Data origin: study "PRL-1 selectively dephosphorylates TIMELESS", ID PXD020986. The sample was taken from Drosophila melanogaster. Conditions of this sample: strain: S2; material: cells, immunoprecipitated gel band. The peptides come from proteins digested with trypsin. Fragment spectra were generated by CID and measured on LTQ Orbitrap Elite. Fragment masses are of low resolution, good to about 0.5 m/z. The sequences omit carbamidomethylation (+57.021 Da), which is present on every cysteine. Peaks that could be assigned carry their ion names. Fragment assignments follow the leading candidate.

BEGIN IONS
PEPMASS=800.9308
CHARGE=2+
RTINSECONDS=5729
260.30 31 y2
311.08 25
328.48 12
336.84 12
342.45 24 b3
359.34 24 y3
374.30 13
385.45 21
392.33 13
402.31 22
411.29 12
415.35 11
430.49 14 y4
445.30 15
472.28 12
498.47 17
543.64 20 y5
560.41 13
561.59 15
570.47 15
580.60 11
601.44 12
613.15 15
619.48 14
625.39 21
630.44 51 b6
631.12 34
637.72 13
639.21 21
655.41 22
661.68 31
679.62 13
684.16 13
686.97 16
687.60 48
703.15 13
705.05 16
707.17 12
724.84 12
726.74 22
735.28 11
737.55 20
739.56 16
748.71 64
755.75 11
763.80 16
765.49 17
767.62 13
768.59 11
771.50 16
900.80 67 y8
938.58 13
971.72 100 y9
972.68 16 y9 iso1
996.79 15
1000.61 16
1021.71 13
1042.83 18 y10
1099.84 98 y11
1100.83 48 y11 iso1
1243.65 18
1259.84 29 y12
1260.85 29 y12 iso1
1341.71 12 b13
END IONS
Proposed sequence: DILCGAADEILAVLK
Confidence: 0.99
PTMs: only the fixed ones; Molecular formula: C70H121N17O23S; Calculated monoisotopic mass: 1599.8542 Da; Precursor mass error: -4.5 ppm; Matched intensity: 40%; Backbone bonds with an ion: 9 of 14; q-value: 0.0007; Source protein: U5 small nuclear ribonucleoprotein 200 kDa helicase (Brr2, Q9VUV9); Protein positions: 130-144; Taxon: Drosophila melanogaster; Precursor neutral mass: 1599.847 Da; Order not shown by the fragments: D1-L3, D8-I10, L14-K15